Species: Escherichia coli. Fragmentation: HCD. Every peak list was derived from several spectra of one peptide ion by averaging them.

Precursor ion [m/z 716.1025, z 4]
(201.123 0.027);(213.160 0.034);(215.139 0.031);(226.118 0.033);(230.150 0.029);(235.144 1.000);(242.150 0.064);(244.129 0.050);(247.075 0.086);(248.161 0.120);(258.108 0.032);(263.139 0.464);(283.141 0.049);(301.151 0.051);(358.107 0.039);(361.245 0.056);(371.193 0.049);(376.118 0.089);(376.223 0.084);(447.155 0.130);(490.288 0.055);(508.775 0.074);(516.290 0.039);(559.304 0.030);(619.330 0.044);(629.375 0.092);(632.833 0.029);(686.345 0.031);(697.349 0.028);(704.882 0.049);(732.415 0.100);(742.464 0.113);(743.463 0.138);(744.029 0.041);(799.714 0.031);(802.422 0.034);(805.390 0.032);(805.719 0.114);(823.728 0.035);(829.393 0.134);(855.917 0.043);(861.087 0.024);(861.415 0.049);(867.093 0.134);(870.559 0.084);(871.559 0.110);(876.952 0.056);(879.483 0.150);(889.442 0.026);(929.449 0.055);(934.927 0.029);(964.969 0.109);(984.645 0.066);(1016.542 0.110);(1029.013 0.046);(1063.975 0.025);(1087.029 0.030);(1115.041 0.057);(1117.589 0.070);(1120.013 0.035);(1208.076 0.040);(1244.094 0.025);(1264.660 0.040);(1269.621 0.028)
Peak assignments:
  248.16 y2 +TK
  361.25 y3 +L
  490.29 y4 +E
  619.33 y5 +E
  732.42 y6 +L
  879.48 y7 +F
  1016.54 y8 +H
  508.78 y8++
  1117.59 y9 +T
  559.30 y9++
  1264.66 y10 +F
  632.83 y10++
  697.35 y11++ +E
  855.92 y14++ +TSE
  929.45 y15++ +F
  964.97 y16++ +A
  1029.01 y17++ +K
  686.35 y17+++
  1115.04 y19++ +GN[+0.9840]
  1208.08 y21++ +GE
  805.72 y21+++
  829.39 y22+++ +A
  867.09 y23+++ +L
  263.14 b2 +YV
  376.22 b3 +L
  230.15 y2-H2O
  235.14 a2
  213.16 internal-VL
  215.14 internal-LT
  242.15 internal-LAG
  244.13 internal-N[+0.9840]K
  258.11 internal-AGE
  301.15 internal-GN[+0.9840]K
  371.19 internal-LAGE
Top candidate: YVLAGEGN[+0.9840]KAFTSEEFTHFLEELTK
Estimated probability: 99%
Modified residues: deamidation on N8 | Formula: C131H193N29O43 | Bonds covered: 18 of 24 | Protein's organism: Escherichia coli